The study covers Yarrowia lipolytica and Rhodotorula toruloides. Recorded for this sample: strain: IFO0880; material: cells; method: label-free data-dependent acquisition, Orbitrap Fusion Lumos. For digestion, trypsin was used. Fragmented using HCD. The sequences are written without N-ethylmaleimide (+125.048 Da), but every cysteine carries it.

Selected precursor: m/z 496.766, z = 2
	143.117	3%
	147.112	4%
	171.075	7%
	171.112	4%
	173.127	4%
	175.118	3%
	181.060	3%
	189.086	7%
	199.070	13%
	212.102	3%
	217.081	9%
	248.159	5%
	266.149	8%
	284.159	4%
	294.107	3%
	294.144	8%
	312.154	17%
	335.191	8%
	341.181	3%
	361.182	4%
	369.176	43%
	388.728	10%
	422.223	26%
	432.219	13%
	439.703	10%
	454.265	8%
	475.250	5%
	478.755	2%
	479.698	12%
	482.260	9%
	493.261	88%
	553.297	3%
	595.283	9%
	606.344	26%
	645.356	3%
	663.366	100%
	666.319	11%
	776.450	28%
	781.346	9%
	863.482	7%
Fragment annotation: y1 at 147.112, y2 at 248.159, y3 at 335.191, y4 at 422.223, y5 at 493.261, y6 at 606.344, y7 at 663.366, y8 at 776.450, y8(2+) at 388.728, y9 at 863.482, b2 at 217.081, y5-18 at 475.250, y7-18 at 645.356, b2-18 at 199.070, b3-18 at 312.154, b4-18 at 369.176, b5-18 at 482.260, b6-18 at 553.297, a2 at 189.086, int LG-28 at 143.117, int LG at 171.112
Peptide call: ESLGLASSTK (prob. 99%)
PTMs: none
Calculated mass: 991.5186 Da
Bond coverage: 9 of 9
Neutral mass: 991.517 Da
Order not fixed by the main ion series: none